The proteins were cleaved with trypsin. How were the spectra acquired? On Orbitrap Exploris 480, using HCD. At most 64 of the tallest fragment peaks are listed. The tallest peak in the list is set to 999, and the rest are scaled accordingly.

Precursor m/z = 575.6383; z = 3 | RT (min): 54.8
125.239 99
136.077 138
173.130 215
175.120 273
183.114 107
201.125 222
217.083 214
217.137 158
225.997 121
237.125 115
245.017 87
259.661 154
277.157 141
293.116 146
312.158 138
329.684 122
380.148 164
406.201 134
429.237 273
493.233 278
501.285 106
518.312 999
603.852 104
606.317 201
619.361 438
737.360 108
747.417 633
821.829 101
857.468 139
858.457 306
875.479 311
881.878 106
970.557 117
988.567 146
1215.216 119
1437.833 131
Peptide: LSEYLMIQQTPFVR (99%)
Calculated mass: 1723.8967 Da
Intensity explained: 83%
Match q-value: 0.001
Precursor neutral mass: 1723.893 Da
Peptide ends: one end was not made by the enzyme
Peak labels:
y1 175.120
y4 518.312
y4 2+ 259.661
y5 619.361
y6 747.417
y7 875.479
y8 988.567
b2 201.125
b4 493.233
b5 606.317
b6 737.360
y4-NH3 501.285
y7-H2O 857.468
y7-NH3 858.457
y7-H2O 2+ 429.237
y8-H2O 970.557
b2-H2O 183.114
b3-H2O 312.158
a2 173.130
SE internal 217.083
YL internal 277.157
EY internal 293.116
SEY internal 380.148
EYL internal 406.201
Y immonium 136.077